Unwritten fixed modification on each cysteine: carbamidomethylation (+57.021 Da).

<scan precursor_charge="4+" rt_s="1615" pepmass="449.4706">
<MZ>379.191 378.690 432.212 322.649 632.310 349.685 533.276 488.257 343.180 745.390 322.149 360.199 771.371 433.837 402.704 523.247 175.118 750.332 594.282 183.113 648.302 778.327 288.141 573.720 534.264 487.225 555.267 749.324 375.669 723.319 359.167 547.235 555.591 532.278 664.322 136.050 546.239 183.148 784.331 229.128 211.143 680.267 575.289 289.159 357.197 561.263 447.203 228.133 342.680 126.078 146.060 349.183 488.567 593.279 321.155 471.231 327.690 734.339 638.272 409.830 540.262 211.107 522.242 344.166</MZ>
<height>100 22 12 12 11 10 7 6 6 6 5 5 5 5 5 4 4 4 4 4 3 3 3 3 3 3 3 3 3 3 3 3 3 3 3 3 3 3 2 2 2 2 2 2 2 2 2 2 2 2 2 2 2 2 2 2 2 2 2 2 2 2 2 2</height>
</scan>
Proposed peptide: LNSHM(+15.99)NALH(+15.99)LGSQANR
Est. probability: 35%
Runners-up: LNSH(+15.99)M(+15.99)NALHLGSQANR [30%]; LNSH(+15.99)MNALH(+15.99)LGSQANR [5%]
Precursor neutral mass: 1793.853 Da
Fragment ions, assuming the first: 175.118 (y1+) | 211.107 (b2-NH3+) | 228.133 (b2+) | 289.159 (y2+) | 360.199 (y3+) | 471.231 (y4-NH3+) | 488.257 (y4+) | 523.247 (y14+++) | 533.276 (y10-NH3++) | 561.263 (y15+++) | 575.289 (y5+) | 632.310 (y6+) | 745.390 (y7+) | 784.331 (b7+)

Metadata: Sample: Homo sapiens. Conditions of this sample: strain: HEK293T; material: immunoprecipitated Flag-tagged G6PD (gel band); extract: anti-Flag immunoprecipitation, in-gel tryptic digest. The protease here was trypsin. The instrument was Q Exactive, and the fragmentation method was HCD.